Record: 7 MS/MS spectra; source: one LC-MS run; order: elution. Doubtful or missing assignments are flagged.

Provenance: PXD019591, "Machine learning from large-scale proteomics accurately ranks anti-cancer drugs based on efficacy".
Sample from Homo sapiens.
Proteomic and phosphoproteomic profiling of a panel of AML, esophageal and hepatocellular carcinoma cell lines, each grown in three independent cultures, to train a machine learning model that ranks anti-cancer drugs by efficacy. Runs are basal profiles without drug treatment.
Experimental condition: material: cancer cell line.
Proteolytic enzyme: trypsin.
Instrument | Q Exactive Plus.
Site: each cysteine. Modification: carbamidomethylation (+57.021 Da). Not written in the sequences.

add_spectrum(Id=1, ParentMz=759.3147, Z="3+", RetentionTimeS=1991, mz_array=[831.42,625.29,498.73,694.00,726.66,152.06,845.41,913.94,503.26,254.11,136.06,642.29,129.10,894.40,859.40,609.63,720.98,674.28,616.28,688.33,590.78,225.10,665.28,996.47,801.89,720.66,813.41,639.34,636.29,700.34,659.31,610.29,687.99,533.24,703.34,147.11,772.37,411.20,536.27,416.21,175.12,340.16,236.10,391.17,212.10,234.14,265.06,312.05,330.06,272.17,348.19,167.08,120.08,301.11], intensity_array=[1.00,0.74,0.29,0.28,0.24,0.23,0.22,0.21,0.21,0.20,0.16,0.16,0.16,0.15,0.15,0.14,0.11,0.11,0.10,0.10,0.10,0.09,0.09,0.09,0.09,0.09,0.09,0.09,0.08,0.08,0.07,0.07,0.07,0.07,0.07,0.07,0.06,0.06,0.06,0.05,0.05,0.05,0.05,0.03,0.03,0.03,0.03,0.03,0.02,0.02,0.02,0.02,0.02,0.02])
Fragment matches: {"y1 +K": 147.11, "y2 +S": 234.14, "y4 +GG": 348.19, "y6 +ST": 536.27, "y9 +PPT": 831.42, "y9(2+)": 416.21, "y17(2+)": 894.40, "y18(3+) +H": 642.29, "b2 +S(ph)P": 265.06, "y1-18": 129.10, "y9-18": 813.41, "y16-98(2+)": 801.89, "y17-98(2+)": 845.41, "y18-98(2+)": 913.94, "b2-98": 167.08, "b3-98": 254.11, "b4-98": 391.17, "b12-98(2+)": 674.28, "prec-98(3+)": 726.66, "imm. F": 120.08}
Likeliest peptide: S(ph)PSHSSSNRPFT(ph)PPTSTGGSK
Match probability: 0.35
Could also be: S(ph)PSHSS(ph)SNRPFTPPTSTGGSK, 0.25; S(ph)PSHSSS(ph)NRPFTPPTSTGGSK, 0.25; S(ph)PSHS(ph)SSNRPFTPPTSTGGSK, 0.05
These differ only in where the modification sits.
Measured neutral mass: 2274.922 Da

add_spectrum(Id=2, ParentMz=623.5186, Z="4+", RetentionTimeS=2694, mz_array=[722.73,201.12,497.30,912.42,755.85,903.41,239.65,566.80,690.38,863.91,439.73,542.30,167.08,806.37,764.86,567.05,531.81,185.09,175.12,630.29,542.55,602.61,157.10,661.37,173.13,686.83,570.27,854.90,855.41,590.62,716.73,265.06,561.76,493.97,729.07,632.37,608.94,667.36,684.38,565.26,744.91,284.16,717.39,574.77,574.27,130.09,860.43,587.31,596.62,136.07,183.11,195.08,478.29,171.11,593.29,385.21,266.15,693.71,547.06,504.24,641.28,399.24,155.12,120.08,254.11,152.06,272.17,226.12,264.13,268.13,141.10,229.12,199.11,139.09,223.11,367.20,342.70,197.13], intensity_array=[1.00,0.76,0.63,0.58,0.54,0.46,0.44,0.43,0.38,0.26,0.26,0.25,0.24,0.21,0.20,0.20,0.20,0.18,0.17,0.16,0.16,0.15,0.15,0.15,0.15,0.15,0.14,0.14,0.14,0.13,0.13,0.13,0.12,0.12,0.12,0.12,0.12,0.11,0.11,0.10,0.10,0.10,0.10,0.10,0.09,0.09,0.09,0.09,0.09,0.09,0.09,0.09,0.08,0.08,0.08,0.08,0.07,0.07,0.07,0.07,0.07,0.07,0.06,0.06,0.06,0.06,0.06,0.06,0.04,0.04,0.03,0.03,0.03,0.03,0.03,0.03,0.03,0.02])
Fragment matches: {"y1 +R": 175.12, "y3 +FR": 478.29, "y3(2+)": 239.65, "y7(2+)": 439.73, "y9(2+) +ED": 561.76, "y10(2+) +H": 630.29, "y11(2+) +L": 686.83, "b2 +LS": 201.12, "y7-18": 860.43, "y13-98(2+)": 764.86, "y15-98(2+)": 863.91, "b2-18": 183.11, "b3-18": 284.16, "b4-18": 385.21, "a2": 173.13, "imm. F": 120.08}
Likeliest peptide: LSTTPS(ph)PTS(ph)SLHEDGVEDFRR
Match probability: 0.30
Could also be: LSTTPS(ph)PTSS(ph)LHEDGVEDFRR, 0.20; LSTT(ph)PSPTS(ph)SLHEDGVEDFRR, 0.15; LSTT(ph)PSPTSS(ph)LHEDGVEDFRR, 0.10
These differ only in where the modification sits.
Measured neutral mass: 2490.045 Da

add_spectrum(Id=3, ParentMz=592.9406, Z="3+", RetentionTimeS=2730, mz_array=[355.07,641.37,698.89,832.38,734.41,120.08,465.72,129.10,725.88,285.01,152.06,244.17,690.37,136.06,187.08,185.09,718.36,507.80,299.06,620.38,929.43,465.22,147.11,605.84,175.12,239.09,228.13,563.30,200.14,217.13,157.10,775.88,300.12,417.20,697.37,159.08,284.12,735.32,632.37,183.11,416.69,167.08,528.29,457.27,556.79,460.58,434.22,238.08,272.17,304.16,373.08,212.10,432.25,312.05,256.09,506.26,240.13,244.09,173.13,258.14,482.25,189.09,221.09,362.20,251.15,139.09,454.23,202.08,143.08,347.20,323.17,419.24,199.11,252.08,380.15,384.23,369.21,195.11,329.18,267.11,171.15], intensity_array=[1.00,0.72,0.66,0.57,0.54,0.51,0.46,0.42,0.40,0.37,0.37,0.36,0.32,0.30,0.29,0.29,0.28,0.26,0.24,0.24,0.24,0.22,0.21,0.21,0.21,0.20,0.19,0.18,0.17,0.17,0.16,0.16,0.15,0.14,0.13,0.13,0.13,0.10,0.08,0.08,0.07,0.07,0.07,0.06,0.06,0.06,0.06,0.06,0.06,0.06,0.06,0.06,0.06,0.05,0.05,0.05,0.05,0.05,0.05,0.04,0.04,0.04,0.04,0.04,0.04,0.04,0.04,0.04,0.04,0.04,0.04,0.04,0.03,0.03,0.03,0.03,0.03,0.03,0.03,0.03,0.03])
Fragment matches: {"y1 +K": 147.11, "y2 +P": 244.17, "y8(2+)": 506.26, "y9(2+) +T": 556.79, "y14(2+)": 832.38, "b2 +(ac)-AA": 185.09, "b3 +D": 300.12, "y1-18": 129.10, "y6-98": 620.38, "y8-98(2+)": 457.27, "y9-98(2+)": 507.80, "y12-98(2+)": 690.37, "b2-18": 167.08, "a2": 157.10}
Likeliest peptide: (ac)-AADVS(ph)VTHRPPLS(ph)PK
Match probability: 0.99
Cleavages seen: 7 of 14
Measured neutral mass: 1775.800 Da
Order taken from the database: V4-V6, H8-S13

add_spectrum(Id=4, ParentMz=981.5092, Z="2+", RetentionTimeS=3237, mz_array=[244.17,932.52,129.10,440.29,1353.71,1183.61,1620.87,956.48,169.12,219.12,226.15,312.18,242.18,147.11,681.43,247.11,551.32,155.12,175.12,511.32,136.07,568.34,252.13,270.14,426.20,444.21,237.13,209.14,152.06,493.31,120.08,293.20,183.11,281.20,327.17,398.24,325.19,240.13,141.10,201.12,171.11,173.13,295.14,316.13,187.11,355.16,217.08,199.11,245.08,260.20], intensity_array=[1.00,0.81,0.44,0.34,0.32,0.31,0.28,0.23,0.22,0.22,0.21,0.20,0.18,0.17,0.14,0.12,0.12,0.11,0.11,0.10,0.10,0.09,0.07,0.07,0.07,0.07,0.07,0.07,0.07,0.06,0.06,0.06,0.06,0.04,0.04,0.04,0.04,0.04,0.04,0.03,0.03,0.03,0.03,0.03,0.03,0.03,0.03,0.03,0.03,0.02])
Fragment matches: {"y1 +K": 147.11, "y2 +P": 244.17, "y4 +PV": 440.29, "y5 +Q": 568.34, "y6 +I": 681.43, "y8 +DC": 956.48, "y10 +QV": 1183.61, "y12 +GI": 1353.71, "b2 +KL": 242.18, "y1-18": 129.10, "y2-18": 226.15, "y5-17": 551.32, "b4-98": 398.24, "b5-98": 511.32, "b15-98": 1620.87, "prec-98(2+)": 932.52, "internal-IG": 171.11, "internal-SI-28": 173.13, "internal-SI-18": 183.11, "internal-SI": 201.12, "internal-QPV": 325.19}
Likeliest peptide: KLS(ph)SIGIQVDCIQPVPK
Match probability: 0.55
Could also be: KLSS(ph)IGIQVDCIQPVPK, 0.45
These differ only in where the modification sits.
Measured neutral mass: 1961.004 Da

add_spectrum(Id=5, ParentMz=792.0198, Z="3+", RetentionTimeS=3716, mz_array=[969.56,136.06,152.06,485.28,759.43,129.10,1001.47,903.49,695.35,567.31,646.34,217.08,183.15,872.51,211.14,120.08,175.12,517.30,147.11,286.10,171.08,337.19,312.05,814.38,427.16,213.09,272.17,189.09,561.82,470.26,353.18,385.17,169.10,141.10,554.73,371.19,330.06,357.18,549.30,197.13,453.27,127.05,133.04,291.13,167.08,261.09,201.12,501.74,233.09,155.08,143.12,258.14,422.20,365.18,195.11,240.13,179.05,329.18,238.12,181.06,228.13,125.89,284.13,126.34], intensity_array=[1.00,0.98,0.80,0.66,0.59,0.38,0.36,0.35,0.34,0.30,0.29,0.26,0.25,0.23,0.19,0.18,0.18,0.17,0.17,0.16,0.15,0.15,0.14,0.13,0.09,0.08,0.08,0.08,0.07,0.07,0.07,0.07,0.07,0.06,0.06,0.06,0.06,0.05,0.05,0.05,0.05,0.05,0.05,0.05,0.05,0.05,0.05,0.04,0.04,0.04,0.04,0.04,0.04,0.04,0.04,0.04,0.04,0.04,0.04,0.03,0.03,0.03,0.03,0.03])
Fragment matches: {"y1 +K": 147.11, "y4 +QLE": 517.30, "y5 +E": 646.34, "y6 +L": 759.43, "y7 +L": 872.51, "y8 +P": 969.56, "y8(2+)": 485.28, "b2 +TD": 217.08, "y1-18": 129.10, "y2-18": 258.14, "b3-18": 286.10, "b4-18": 385.17, "a2": 189.09, "internal-LEQ-18": 353.18, "internal-LEQ": 371.19, "internal-PLLE": 453.27}
Likeliest peptide: TDSVKT(ph)PES(ph)EGNPLLEQLEK
Match probability: 0.40
Could also be: TDS(ph)VKTPES(ph)EGNPLLEQLEK, 0.30; TDS(ph)VKT(ph)PESEGNPLLEQLEK, 0.20
These differ only in where the modification sits.
Measured neutral mass: 2373.038 Da

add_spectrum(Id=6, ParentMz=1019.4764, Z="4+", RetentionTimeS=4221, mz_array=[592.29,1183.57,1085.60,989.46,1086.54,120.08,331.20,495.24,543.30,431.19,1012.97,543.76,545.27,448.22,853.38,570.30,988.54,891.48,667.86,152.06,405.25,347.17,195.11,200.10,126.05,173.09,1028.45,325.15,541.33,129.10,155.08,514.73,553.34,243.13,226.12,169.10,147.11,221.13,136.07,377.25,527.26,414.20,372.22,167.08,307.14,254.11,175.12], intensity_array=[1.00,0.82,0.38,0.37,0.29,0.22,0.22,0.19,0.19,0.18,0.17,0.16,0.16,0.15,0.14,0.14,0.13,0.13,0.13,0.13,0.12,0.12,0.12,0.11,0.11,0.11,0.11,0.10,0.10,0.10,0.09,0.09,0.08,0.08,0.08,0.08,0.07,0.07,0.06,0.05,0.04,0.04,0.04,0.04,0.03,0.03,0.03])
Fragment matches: {"y1 +K": 147.11, "y3 +PS": 331.20, "y5 +PL": 541.33, "y9": 989.46, "y9(2+)": 495.24, "y10(2+) +P": 543.76, "y11 +P": 1183.57, "y11(2+)": 592.29, "b2 +QA": 200.10, "b3 +F": 347.17, "b4 +T": 448.22, "b5 +P": 545.27, "y1-18": 129.10, "y9-98": 891.48, "y10-98": 988.54, "y11-98": 1085.60, "y11-98(2+)": 543.30, "b4-17": 431.19, "b5-18": 527.26, "b18-98(2+)": 1012.97, "internal-AT-18": 155.08, "internal-PA": 169.10, "internal-AT": 173.09, "internal-PP": 195.11, "imm. F": 120.08}
Likeliest peptide: QAFTPSSTMMEVFLQEKS(ph)PAVATSTAAPPPPSS(ph)PLPSK
Match probability: 0.35
Could also be: QAFTPSS(ph)TMMEVFLQEKSPAVATSTAAPPPPSS(ph)PLPSK, 0.15; QAFTPS(ph)STMMEVFLQEKSPAVATSTAAPPPPSS(ph)PLPSK, 0.10; QAFTPSST(ph)MMEVFLQEKSPAVATSTAAPPPPSS(ph)PLPSK, 0.05
These differ only in where the modification sits.
Measured neutral mass: 4073.876 Da

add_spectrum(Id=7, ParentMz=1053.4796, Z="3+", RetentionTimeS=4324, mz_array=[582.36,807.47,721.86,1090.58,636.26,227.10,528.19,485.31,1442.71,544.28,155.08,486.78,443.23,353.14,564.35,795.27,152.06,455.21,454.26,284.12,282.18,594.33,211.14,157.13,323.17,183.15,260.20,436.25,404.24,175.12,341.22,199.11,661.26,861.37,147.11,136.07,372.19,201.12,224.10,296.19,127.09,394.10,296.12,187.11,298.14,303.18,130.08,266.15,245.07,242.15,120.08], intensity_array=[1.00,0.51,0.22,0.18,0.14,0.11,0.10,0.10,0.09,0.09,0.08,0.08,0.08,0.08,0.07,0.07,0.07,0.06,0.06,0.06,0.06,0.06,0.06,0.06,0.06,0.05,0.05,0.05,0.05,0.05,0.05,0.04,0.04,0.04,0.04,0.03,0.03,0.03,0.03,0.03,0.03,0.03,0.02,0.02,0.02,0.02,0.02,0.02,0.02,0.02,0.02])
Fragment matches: {"y1 +K": 147.11, "y2 +L": 260.20, "y4 +PQ": 485.31, "y5 +P": 582.36, "y7 +PQ": 807.47, "y7(2+)": 404.24, "y10 +PGE": 1090.58, "b2 +LS": 201.12, "y1-17": 130.08, "y14-98": 1442.71, "y14-98(2+)": 721.86, "b3-18": 296.19, "internal-GP-28": 127.09, "internal-GP": 155.08, "internal-PL-28": 183.15, "internal-PE-28": 199.11, "internal-PL": 211.14, "internal-PE": 227.10, "internal-QL": 242.15, "internal-PLA": 282.18, "internal-GPE": 284.12, "internal-PQP": 323.17, "internal-PES(ph)": 394.10, "internal-PPQL": 436.25, "internal-PEEGD": 528.19}
Likeliest peptide: LSLTS(ph)DPEEGDPLALGPES(ph)PGEPQPPQLK
Match probability: 0.55
Could also be: LSLT(ph)SDPEEGDPLALGPES(ph)PGEPQPPQLK, 0.25; LS(ph)LTSDPEEGDPLALGPES(ph)PGEPQPPQLK, 0.05
These differ only in where the modification sits.
Measured neutral mass: 3157.417 Da